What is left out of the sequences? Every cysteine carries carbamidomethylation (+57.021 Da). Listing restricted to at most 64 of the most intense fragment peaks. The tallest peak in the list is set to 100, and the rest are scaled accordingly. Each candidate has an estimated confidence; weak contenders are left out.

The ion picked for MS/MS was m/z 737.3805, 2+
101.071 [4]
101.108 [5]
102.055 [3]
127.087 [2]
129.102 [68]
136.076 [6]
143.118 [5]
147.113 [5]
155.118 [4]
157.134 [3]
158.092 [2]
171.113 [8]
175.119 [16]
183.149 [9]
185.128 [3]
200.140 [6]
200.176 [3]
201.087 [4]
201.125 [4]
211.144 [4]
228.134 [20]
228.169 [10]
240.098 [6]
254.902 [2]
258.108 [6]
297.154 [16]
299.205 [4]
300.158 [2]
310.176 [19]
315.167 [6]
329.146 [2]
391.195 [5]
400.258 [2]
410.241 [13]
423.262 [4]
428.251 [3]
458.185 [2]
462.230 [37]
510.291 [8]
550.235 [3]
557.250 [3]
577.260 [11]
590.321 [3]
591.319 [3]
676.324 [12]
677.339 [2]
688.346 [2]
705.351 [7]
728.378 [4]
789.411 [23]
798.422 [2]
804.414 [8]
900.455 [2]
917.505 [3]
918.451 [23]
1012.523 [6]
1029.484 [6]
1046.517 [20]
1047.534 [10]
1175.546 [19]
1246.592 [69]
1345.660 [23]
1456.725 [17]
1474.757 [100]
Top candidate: KVAEQELVDASER
Est. probability: 99%
Mods: none
Elemental formula: C61H104N18O24
Calculated mass: 1472.7471 Da
Mass error: -0.4 ppm
Bonds covered: 11 of 12
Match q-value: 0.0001
Marked peaks: y1 = 175.119, y3 = 391.195, y4 = 462.230, y5 = 577.260, y6 = 676.324, y7 = 789.411, y8 = 918.451, y9 = 1046.517, y10 = 1175.546, y11 = 1246.592, y12 = 1345.660, b2 = 228.169, b3 = 299.205, b4 = 428.251, b7 = 798.422, b9 = 1012.523, y1-NH3 = 158.092, y8-H2O = 900.455, y9-NH3 = 1029.484, b2-NH3 = 211.144, b4-H2O = 410.241, a1 = 101.108, a2 = 200.176, a4 = 400.258, parent-H2O 2+ = 728.378, int(VA-CO) = 143.118, int(VA) = 171.113, int(AE) = 201.087, int(EQ-H2O) = 240.098, int(EQ) = 258.108, int(VAE) = 300.158, int(AEQ) = 329.146, int(AEQE) = 458.185, imm(Q) = 101.071, imm(E) = 102.055

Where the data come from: Organism: Danio rerio. Sample conditions: material: larval heads. The digesting enzyme was trypsin. The data come from Q Exactive. The peak lists were processed by MaxQuant, which moves fragments of known charge to their 1+ m/z.